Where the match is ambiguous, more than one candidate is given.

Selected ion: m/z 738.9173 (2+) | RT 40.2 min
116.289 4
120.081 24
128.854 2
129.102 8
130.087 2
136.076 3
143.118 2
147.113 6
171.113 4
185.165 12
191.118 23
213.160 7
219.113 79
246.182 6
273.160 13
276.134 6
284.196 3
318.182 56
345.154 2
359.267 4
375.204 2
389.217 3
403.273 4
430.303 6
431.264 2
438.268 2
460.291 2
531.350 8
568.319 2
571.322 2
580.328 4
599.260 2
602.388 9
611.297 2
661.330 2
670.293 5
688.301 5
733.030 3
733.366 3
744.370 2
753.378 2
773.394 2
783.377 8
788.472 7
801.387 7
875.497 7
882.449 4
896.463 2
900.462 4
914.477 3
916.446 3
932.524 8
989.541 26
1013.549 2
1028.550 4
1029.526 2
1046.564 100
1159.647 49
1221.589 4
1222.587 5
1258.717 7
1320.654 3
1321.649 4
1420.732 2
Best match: FAVLGGGSWATAIVK
Match confidence: high
Modified residues: none | Precursor mass error: +4.3 ppm | Source protein: Glycerol-3-phosphate dehydrogenase (Celly_1103, F0RFI4) | Position in protein: 7-21 | Species: Cellulophaga lytica | Order taken from the database: F1-A2
Identified fragments: Imm-F 120.081; y(1)-18 129.102; y(1)-17 130.087; int. AV-28 143.118; y(1) 147.113; int. AV 171.113; int. VL-28 185.165; a(2) 191.118; int. VL 213.160; b(2) 219.113; y(2) 246.182; int. AVL 284.196; b(3) 318.182; int. SWA 345.154; y(3) 359.267; a(4) 403.273; y(4) 430.303; b(4) 431.264; y(5) 531.350; y(12)-18^2 571.322; y(12)^2 580.328; y(6) 602.388; y(7) 788.472; y(8) 875.497; y(9) 932.524; y(10) 989.541; y(11)-18 1028.550; y(11) 1046.564; y(12) 1159.647; y(13) 1258.717

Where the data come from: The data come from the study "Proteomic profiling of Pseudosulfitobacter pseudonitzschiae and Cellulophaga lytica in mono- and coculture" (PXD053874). The study's record names Cellulophaga lytica and Pseudosulfitobacter pseudonitzschiae. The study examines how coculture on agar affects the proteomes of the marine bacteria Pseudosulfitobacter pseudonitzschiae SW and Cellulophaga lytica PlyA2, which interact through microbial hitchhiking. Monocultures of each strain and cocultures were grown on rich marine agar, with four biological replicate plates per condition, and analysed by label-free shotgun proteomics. Sample conditions: material: cells from agar colonies; medium: RMAR agar (1.2% agar). enzyme=trypsin. Measured on Orbitrap Exploris 480 (HCD).